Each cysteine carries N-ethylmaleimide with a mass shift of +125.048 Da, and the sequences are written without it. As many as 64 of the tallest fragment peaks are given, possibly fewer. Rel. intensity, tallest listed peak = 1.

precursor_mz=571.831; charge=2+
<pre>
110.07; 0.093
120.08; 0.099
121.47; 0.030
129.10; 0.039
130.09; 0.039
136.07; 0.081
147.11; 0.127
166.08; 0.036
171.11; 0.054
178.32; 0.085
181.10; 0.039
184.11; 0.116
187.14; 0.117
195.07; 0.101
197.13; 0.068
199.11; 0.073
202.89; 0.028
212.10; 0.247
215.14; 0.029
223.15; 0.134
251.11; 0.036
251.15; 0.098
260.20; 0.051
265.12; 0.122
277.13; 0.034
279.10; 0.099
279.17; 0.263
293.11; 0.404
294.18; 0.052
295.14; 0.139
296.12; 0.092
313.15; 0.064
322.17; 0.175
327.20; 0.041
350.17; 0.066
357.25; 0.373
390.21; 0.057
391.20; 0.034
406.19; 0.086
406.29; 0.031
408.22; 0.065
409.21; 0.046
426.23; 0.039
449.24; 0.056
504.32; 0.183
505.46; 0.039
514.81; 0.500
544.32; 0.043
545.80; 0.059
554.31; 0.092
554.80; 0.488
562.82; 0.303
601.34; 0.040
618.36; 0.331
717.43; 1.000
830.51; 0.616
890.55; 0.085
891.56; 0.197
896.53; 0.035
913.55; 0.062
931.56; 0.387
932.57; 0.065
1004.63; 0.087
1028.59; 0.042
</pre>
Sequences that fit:
* NPTIVNFPLK	0.99
Formula: C54H87N13O14; Theoretical neutral mass: 1141.6495 Da; Explained intensity: 59%; Backbone bonds with an ion: 9 of 9; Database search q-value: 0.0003
Peak identities: y1 at 147.11; y2 at 260.20; y3 at 357.25; y4 at 504.32; y5 at 618.36; y6 at 717.43; y7 at 830.51; y8 at 931.56; y9++ at 514.81; b2 at 212.10; b3 at 313.15; b4 at 426.23; y1-H2O at 129.10; y1-NH3 at 130.09; y8-H2O at 913.55; b2-NH3 at 195.07; b3-H2O at 295.14; b3-NH3 at 296.12; b4-H2O at 408.22; b4-NH3 at 409.21; a2 at 184.11; p-H2O++ at 562.82; int(PT-CO) at 171.11; int(PT-H2O) at 181.10; int(PT) at 199.11; int(IVN) at 327.20; immonium F at 120.08

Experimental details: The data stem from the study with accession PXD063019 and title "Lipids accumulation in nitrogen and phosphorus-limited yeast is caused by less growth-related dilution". Species listed for the study: Yarrowia lipolytica and Rhodotorula toruloides. Conditions of this sample: strain: IFO0880; material: cells; method: label-free data-dependent acquisition, Orbitrap Fusion Lumos. Digestion protease: trypsin. Which fragmentation method? HCD.